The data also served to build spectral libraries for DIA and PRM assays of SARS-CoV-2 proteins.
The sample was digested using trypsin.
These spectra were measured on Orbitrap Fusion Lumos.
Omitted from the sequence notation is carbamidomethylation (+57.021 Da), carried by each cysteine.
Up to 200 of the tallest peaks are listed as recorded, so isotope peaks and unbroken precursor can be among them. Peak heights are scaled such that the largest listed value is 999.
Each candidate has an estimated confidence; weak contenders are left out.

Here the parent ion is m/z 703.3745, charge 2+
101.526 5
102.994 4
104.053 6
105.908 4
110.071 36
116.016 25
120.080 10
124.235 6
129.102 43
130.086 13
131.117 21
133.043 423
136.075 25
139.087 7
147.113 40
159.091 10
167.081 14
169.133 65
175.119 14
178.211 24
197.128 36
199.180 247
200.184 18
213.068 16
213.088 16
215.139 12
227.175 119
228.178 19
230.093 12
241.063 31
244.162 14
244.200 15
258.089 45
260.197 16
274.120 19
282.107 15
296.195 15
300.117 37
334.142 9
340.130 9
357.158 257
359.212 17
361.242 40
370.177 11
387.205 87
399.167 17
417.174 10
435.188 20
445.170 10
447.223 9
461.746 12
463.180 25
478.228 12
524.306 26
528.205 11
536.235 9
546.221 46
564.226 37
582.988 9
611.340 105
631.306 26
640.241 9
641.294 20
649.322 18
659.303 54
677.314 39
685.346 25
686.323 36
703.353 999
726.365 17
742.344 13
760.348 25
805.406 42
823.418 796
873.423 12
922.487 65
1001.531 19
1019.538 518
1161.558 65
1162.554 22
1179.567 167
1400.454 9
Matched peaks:
y1 147.113
y2 260.197
y3 361.242
y4 524.306
y5 611.340
y6 726.365
y7 823.418
y8 922.487
y8++ 461.746
y9 1019.538
y10 1179.567
b2 227.175
b3 387.205
y1-H2O 129.102
y1-NH3 130.086
y7-H2O 805.406
y9-H2O 1001.531
y10-H2O 1161.558
a2 199.180
a3 359.212
internal-PV-CO 169.133
internal-PV 197.128
internal-PD 213.088
internal-TL 215.139
internal-CP 258.089
internal-LC 274.120
internal-PDS-H2O 282.107
internal-PDS 300.117
internal-CPV 357.158
internal-PDSY 463.180
internal-PDSYT 564.226
internal-PVPDSY 659.303
internal-PDSYTL 677.314
imm C(cam) 133.043
imm Y 136.075
a2 M+1 200.184
b2 M+1 228.178
y10-H2O M+1 1162.554
Sequences that fit: {"LLCPVPDSYTLK": 0.99}
PTMs: only the fixed ones | Calculated mass: 1404.7323 Da | Matched intensity: 68%